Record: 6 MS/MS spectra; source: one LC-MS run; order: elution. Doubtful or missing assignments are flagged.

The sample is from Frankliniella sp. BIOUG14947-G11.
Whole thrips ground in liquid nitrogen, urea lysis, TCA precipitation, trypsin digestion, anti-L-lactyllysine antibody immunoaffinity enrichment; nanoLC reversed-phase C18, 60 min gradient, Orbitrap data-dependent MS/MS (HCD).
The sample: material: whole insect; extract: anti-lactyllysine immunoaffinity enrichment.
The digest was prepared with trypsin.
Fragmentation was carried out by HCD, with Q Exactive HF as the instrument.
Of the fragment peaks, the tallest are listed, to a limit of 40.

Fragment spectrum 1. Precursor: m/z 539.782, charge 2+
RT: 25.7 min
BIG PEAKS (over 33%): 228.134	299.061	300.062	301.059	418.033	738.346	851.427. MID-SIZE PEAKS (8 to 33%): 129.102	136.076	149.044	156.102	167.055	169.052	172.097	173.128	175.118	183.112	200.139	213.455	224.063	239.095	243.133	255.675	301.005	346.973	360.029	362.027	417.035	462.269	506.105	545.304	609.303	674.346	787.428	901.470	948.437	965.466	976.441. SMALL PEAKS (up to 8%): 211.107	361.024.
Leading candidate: INIEM[Oxidation]K[Lactyl]SR, 90%
Modified residues: oxidation on M5 and lactylation on K6
Bond coverage: 6 of 7
Measured neutral mass: 1077.549 Da
What each peak is:
mz,ion
175.118,y1
200.139,a2
211.107,b2-17
228.134,b2
462.269,y3
545.304,y4-64
609.303,y4
674.346,y5-64
738.346,y5
787.428,y6-64
851.427,y6
901.470,y7-64
948.437,y7-17
965.466,y7

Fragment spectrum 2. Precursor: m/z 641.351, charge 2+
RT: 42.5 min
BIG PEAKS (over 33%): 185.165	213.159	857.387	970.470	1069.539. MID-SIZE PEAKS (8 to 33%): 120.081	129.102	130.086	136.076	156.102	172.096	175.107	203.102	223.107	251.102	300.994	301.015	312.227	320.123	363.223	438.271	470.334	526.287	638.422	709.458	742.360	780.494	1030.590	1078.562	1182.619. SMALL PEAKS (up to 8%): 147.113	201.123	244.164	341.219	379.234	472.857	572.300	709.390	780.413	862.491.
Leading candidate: SYSYAAPAPIIK picked at isotope +1, 99%
Modified residues: none
Bond coverage: 6 of 11
Measured neutral mass: 1280.687 Da (M+1 peak)
What each peak is:
mz,ion
129.102,y1-18
130.086,y1-17
136.076,imm(Y)
147.113,y1
223.107,a2
251.102,b2
320.123,b3-18
470.334,y4
638.422,y6
709.458,y7
780.494,y8
1030.590,y10

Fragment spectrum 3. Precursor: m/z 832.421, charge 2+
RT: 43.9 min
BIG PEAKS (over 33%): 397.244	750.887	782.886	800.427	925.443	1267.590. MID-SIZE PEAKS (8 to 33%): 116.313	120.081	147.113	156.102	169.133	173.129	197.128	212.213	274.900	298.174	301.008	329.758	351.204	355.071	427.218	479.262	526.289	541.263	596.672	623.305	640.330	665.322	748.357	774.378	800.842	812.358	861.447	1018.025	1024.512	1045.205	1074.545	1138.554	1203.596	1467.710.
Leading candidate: VPK[Lactyl]ENVLM[Oxidation]GEGAGFK, 90%
Modified residues: lactylation on K3 and oxidation on M8
Bond coverage: 11 of 14
Measured neutral mass: 1662.827 Da
What each peak is:
mz,ion
120.081,imm(F)
147.113,y1
169.133,a2
197.128,b2
298.174,int. PK[Lactyl]
351.204,y3
397.244,b3
427.218,int. PK[Lactyl]E
479.262,y5
526.289,b4
541.263,int. PK[Lactyl]EN
623.305,b5-17
640.330,b5
665.322,y7
748.357,y8-64
750.887,y14-64^2+
774.378,y14-17^2+
782.886,y14^2+
800.427,prec-64^2+
812.358,y8
861.447,y9-64
925.443,y9
1024.512,y10
1138.554,y11
1203.596,y12-64
1267.590,y12
1467.710,y13

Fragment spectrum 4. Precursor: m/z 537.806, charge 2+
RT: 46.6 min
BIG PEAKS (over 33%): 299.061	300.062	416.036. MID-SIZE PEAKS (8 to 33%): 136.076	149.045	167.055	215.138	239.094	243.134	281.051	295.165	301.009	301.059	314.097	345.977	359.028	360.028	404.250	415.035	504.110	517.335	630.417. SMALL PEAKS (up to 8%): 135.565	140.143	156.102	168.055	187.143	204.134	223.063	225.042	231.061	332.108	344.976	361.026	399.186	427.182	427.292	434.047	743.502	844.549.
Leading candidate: DDTLLLK[Lactyl]GK, 40%; something unlisted, 60%
Measured neutral mass: 1073.597 Da
What each peak is:
mz,ion
204.134,y2
231.061,b2
314.097,b3-18
332.108,b3
404.250,y3
427.182,b4-18
517.335,y4
630.417,y5
743.502,y6
844.549,y7

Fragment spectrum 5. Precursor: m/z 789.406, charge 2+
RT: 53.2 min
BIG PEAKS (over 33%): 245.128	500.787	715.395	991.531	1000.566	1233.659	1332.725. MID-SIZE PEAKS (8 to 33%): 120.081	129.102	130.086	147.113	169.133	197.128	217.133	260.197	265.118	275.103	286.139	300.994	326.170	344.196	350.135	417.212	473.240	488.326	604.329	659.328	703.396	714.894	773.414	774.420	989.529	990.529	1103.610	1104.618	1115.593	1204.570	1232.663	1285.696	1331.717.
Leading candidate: EYGLDPK[Lactyl]VADAISK, 90%
Modified residues: lactylation on K7
Bond coverage: 7 of 13
Measured neutral mass: 1576.797 Da
What each peak is:
mz,ion
129.102,y1-18
130.086,y1-17
147.113,y1
265.118,a2
275.103,b2-18
286.139,int. GLD
326.170,int. LDP
350.135,b3
500.787,y9^2+
604.329,y6
703.396,y7
1000.566,y9
1115.593,y10
1285.696,y12

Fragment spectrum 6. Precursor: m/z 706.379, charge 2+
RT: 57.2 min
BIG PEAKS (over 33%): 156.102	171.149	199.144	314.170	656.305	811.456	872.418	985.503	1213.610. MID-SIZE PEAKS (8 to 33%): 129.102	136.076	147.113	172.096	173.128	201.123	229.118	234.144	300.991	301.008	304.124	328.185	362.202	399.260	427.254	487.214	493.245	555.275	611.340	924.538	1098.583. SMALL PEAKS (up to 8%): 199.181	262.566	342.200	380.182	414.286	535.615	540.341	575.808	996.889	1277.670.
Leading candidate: VVDLIK[Lactyl]YM[Oxidation]QSK, 90%
Modified residues: lactylation on K6 and oxidation on M8
Bond coverage: 7 of 10
Measured neutral mass: 1410.743 Da
What each peak is:
mz,ion
129.102,y1-18
136.076,imm(Y)
147.113,y1
171.149,a2
199.144,b2
201.123,int. DL-28
229.118,int. DL
234.144,y2
314.170,b3
328.185,int. VDL
342.200,int. DLI
362.202,y3
399.260,a4
427.254,b4
540.341,b5
872.418,y6
985.503,y7
1098.583,y8
1213.610,y9